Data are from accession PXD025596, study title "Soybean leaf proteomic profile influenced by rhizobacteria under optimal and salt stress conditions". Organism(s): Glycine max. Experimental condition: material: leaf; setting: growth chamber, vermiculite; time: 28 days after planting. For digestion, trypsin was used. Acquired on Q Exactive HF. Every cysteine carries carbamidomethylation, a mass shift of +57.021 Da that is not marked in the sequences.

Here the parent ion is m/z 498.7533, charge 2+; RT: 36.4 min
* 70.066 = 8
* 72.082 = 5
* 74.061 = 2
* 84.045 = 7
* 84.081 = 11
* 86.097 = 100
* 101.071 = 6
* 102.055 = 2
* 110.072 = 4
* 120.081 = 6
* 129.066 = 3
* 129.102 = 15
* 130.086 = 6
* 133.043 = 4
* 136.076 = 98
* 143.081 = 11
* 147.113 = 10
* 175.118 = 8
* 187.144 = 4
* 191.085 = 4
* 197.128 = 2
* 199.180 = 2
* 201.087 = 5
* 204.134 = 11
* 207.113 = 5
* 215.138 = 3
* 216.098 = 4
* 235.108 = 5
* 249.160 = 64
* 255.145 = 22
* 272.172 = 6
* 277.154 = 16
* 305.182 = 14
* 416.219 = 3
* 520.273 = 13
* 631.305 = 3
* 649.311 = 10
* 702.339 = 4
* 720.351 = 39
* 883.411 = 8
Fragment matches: 74.061 is T immonium; 84.045 is E-H2O immonium; 84.081 is K-NH3 immonium; 86.097 is L/I immonium; 101.071 is Q immonium; 102.055 is E immonium; 129.102 is y1-H2O; 130.086 is y1-NH3; 136.076 is Y immonium; 147.113 is y1; 201.087 is internal-AE; 204.134 is y2; 207.113 is internal-YA-CO; 216.098 is internal-SQ; 235.108 is internal-YA; 249.160 is a2; 277.154 is b2; 305.182 is y3; 520.273 is y5; 631.305 is y6-H2O; 649.311 is y6; 702.339 is y7-H2O; 720.351 is y7; 883.411 is y8
Rank 1: LYAESQTGK
Est. probability: 0.99
Other contenders: none
Elemental formula: C43H69N11O16; Backbone bonds with an ion: 7 of 8; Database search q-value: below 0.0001; Protein: phosphoenolpyruvate carboxylase (PEPC17, I1LCU6); Position in protein: 421-429; Observed mass: 995.492 Da; Order not fixed by the main ion series: S5-Q6